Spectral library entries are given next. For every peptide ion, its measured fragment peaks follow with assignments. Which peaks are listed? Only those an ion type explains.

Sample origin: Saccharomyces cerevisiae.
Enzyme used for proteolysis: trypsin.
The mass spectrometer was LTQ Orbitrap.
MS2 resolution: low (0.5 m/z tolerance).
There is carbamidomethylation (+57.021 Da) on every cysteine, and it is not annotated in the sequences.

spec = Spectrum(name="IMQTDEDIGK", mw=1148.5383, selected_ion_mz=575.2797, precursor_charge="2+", mz=np.array([204.2, 217.2, 245.1, 317.2, 444.2, 453.4, 518.6, 566.0, 676.5, 777.3, 833.3, 887.3, 888.4, 905.7, 928.4]), ab=np.array([0.05, 0.06, 0.06, 0.07, 0.09, 0.29, 0.11, 1.00, 0.05, 0.32, 0.05, 0.10, 0.18, 0.38, 0.06]), ann=["y2", "a2", "b2", "y3", "y8-H2O^2", "y8^2", "y9^2", "prec-H2O^2", "y6", "y7", "b7", "y8-H2O", "y8-NH3", "y8", "b8-H2O"])
How sure: 99%

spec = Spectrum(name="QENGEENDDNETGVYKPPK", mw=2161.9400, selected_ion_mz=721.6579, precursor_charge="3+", mz=np.array([341.4, 355.3, 445.2, 540.3, 567.0, 624.5, 632.4, 636.1, 681.9, 707.9, 738.9, 788.4, 794.7, 803.3, 868.1, 889.6, 896.5, 953.6, 1013.5, 1256.4]), ab=np.array([0.30, 0.10, 0.15, 0.13, 0.25, 0.41, 0.18, 0.35, 0.25, 0.11, 0.58, 0.16, 0.31, 1.00, 0.43, 0.13, 0.41, 0.59, 0.12, 0.14]), ann=["y3", "b3-NH3", "y8^2", "b5-H2O", "y10^2", "y11^2", "y5", "y17^3", "y12^2", "b13-H2O^2", "y13^2", "y7", "y14-H2O^2", "y14^2", "y15^2", "y8", "y16^2", "y17^2", "b9-H2O", "b11-H2O"])
How sure: 99%